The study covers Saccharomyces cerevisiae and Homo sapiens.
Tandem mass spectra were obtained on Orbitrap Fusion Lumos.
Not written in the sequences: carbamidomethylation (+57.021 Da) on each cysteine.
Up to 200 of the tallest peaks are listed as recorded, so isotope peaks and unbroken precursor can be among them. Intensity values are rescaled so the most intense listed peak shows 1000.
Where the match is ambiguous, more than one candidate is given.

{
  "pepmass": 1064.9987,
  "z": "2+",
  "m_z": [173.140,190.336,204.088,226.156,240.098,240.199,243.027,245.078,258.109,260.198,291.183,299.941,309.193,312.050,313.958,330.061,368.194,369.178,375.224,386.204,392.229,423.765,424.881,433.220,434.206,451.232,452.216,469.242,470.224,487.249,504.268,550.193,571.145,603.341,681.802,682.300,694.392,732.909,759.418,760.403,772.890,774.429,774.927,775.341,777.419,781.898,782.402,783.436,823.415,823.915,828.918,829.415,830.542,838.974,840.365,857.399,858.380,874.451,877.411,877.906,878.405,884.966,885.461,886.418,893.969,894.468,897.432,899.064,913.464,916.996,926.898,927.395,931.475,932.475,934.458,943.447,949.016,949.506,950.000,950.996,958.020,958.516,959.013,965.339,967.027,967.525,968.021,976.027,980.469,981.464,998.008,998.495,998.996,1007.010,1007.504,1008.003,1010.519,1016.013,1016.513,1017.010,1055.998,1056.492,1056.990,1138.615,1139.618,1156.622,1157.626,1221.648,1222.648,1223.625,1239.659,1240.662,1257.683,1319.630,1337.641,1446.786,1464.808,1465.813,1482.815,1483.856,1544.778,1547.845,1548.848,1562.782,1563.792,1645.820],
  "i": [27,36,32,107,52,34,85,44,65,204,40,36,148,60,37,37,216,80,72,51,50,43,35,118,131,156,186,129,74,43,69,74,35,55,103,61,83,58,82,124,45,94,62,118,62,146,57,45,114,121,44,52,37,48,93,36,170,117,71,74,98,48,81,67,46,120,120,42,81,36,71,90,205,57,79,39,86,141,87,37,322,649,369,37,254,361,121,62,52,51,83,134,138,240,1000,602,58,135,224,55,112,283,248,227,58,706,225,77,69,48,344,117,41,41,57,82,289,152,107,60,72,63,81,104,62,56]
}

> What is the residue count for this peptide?
Number of residues: 18.

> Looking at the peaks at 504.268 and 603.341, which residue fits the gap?
That is a gap of 99.073, so it matches valine (V) (residue mass 99.068).

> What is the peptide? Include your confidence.
QEKT[Phospho]PKT[Phospho]PKGPSSVEDIK, 0.99

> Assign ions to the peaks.
260.198: y2, 375.224: y3, 504.268: y4, 603.341: y5, 874.451: y8, 931.475: y9, 1156.622: y11, 1337.641: y12, 1562.782: y14, 781.898: y14^2, 258.109: b2, 386.204: b3, 913.464: y9-18, 1138.615: y11-18, 1239.659: y12-98, 1319.630: y12-18, 1464.808: y14-98, 1544.778: y14-18, 732.909: y14-98^2, 772.890: y14-18^2, 1645.820: y15-98, 823.415: y15-98^2, 240.098: b2-18, 368.194: b3-18, 369.178: b3-17, 469.242: b4-98, 550.193: b4-17, 694.392: b6-98, 775.341: b6-17, 886.418: b16-98^2, 926.898: b16-17^2, 1016.013: precursor-98^2, 1055.998: precursor-18^2, 1056.492: precursor-17^2, 226.156: internal PK, 245.078: internal ED, 782.402: y14^2 isotope, 823.915: y15-98^2 isotope, 927.395: b16-17^2 isotope, 932.475: y9 isotope, 1016.513: precursor-98^2 isotope, 1017.010: precursor-98^2 2nd isotope, 1056.990: precursor-17^2 isotope, 1139.618: y11-18 isotope, 1157.626: y11 isotope, 1240.662: y12-98 isotope, 1465.813: y14-98 isotope, 1563.792: y14 isotope